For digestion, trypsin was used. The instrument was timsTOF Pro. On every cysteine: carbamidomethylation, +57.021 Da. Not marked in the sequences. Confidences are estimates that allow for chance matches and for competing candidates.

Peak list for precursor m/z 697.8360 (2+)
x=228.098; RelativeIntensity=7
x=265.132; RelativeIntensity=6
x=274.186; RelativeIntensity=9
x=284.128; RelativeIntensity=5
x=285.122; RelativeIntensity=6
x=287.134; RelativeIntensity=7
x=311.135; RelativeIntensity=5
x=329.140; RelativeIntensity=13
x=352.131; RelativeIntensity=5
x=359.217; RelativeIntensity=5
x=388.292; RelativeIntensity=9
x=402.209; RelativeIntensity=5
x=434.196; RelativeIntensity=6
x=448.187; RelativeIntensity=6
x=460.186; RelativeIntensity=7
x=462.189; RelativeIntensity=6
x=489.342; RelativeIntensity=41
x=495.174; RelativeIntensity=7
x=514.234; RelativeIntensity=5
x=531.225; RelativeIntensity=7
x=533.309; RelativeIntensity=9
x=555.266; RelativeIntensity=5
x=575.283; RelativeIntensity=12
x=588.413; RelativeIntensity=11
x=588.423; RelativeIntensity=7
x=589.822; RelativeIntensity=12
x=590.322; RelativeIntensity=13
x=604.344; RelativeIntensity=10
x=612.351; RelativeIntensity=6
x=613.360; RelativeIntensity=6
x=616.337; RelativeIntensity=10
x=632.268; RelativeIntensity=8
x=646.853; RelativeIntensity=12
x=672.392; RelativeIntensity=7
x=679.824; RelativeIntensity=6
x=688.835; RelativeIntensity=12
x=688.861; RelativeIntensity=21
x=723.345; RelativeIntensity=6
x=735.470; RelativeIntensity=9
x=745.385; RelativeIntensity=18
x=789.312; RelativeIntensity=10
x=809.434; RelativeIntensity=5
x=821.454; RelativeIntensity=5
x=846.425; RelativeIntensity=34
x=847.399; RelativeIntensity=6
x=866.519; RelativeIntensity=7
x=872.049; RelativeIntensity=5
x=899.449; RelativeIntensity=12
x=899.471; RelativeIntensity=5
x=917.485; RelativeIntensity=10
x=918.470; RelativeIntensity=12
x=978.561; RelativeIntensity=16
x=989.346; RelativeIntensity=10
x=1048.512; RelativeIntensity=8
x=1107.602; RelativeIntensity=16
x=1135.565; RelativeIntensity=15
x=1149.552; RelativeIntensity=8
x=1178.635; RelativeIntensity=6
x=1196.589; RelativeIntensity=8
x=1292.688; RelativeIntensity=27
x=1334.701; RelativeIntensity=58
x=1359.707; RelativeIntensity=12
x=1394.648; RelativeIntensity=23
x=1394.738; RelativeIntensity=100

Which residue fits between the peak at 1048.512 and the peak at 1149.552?
Gap 101.040: threonine (T), residue mass 101.048.

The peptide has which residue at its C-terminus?
Arginine [R].

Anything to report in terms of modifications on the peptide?
No modifications to list.

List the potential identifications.
TGSTMATENLDVR
Match confidence: 99%
Next best: none

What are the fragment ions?
- b3-18, 228.098
- y2, 274.186
- b4-18, 329.140
- b5-18, 460.186
- b6-18, 531.225
- y10(2+), 575.283
- y5, 616.337
- b7-18, 632.268
- p-18(2+), 688.835
- y6, 745.385
- y7, 846.425
- y8-18, 899.449
- y8, 917.485
- y9, 1048.512
- y10, 1149.552
- p, 1394.648
Another precursor seems to contribute: TNAENEFVTIKK (2+, m/z 697.36): b3 287.134, y3 388.292, y4 489.342, y6 735.470, y8 978.561, y9 1107.602, y10 1178.635, y11 1292.688